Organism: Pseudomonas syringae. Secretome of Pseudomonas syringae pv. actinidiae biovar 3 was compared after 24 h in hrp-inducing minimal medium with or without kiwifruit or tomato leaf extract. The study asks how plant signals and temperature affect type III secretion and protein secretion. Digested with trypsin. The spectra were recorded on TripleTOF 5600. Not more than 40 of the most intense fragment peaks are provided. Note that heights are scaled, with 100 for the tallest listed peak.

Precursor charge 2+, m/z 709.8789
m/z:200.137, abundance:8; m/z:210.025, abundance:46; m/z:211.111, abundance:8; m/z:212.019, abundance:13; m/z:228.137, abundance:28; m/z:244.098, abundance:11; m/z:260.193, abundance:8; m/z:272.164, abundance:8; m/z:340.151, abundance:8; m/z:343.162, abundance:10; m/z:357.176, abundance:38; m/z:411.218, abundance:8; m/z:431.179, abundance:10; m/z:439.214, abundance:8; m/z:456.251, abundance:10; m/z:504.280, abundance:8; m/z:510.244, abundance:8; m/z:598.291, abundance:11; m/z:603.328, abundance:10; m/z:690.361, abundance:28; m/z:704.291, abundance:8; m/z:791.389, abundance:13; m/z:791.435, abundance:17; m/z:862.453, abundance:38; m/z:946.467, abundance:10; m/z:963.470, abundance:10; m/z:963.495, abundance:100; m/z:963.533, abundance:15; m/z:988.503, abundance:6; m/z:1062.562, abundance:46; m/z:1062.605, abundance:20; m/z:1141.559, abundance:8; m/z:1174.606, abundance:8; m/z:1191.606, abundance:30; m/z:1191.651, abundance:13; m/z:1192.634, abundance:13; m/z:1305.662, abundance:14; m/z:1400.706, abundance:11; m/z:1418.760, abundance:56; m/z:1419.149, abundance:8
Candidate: INEVTATSVDEIK (99%)
Chemical formula: C60H103N15O24; Bond coverage: 8 of 12; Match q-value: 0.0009; Measured neutral mass: 1417.743 Da; Stretches of unproven order: A6-T7, V9-E11, I12-K13
Annotated peaks: 260.193 (y2); 603.328 (y5); 690.361 (y6); 862.453 (y8); 963.495 (y9); 1062.562 (y10); 1191.606 (y11); 1305.662 (y12); 228.137 (b2); 357.176 (b3); 456.251 (b4); 946.467 (y9-NH3); 1174.606 (y11-NH3); 211.111 (b2-NH3); 340.151 (b3-NH3); 439.214 (b4-NH3); 1141.559 (b11-H2O); 200.137 (a2); 343.162 (int(NEV))